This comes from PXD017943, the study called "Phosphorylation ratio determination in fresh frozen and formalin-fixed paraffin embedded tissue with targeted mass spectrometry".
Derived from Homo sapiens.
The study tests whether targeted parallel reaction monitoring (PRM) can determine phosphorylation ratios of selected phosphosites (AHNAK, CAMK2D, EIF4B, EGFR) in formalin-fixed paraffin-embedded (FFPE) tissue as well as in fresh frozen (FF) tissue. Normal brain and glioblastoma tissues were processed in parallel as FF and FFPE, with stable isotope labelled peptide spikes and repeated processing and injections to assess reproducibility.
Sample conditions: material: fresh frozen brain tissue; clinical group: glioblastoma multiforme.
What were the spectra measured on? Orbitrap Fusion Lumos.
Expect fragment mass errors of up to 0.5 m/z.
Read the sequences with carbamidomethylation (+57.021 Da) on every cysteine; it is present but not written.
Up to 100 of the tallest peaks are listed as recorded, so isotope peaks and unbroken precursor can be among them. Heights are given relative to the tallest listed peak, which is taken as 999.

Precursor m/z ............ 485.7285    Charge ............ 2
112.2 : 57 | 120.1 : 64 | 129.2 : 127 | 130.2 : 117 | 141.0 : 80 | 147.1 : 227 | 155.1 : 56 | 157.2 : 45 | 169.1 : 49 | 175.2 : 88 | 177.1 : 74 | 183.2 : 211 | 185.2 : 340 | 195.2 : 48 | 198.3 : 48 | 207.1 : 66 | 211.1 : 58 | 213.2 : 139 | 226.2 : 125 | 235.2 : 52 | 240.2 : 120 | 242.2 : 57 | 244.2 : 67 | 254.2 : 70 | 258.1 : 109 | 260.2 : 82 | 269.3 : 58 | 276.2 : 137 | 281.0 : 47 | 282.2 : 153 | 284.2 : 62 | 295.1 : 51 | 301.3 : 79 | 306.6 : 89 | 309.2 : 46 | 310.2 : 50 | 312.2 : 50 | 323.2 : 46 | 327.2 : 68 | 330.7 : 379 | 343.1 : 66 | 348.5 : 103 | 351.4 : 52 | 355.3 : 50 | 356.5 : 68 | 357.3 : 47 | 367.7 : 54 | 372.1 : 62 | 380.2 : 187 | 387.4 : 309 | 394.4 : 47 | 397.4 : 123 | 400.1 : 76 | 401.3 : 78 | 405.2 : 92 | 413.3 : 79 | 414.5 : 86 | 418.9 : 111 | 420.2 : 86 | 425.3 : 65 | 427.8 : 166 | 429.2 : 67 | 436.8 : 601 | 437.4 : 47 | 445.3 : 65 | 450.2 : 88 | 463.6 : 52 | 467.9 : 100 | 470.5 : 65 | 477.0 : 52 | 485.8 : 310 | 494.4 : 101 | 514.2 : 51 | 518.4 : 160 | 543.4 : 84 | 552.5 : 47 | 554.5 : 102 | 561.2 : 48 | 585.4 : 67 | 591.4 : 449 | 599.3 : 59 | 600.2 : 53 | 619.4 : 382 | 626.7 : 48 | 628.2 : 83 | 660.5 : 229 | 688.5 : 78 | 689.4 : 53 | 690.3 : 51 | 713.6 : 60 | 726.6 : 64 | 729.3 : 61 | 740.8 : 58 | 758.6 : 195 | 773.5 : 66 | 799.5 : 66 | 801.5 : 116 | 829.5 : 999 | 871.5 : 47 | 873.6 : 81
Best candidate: AS[Phospho]LTLEEK
Match confidence: 0.99
Modifications: phosphorylation on S2
Calculated mass: 969.4420 Da
Intensity explained: 20%
From protein: SCY1-like protein 2 (SCYL2, Q6P3W7)
Position in protein: 676-683
Neutral mass: 969.442 Da
Stretches of unproven order: S2-L3
Ion assignments: 129.2 y_1-H2O, 141.0 b_2-H3PO4, 147.1 y_1, 211.1 a_2, 254.2 b_3-H3PO4, 258.1 y_2-H2O, 276.2 y_2, 355.3 b_4-H3PO4, 405.2 y_3, 436.8 parent-H3PO4++, 450.2 y_7++, 518.4 y_4, 619.4 y_5, 801.5 y_7-H3PO4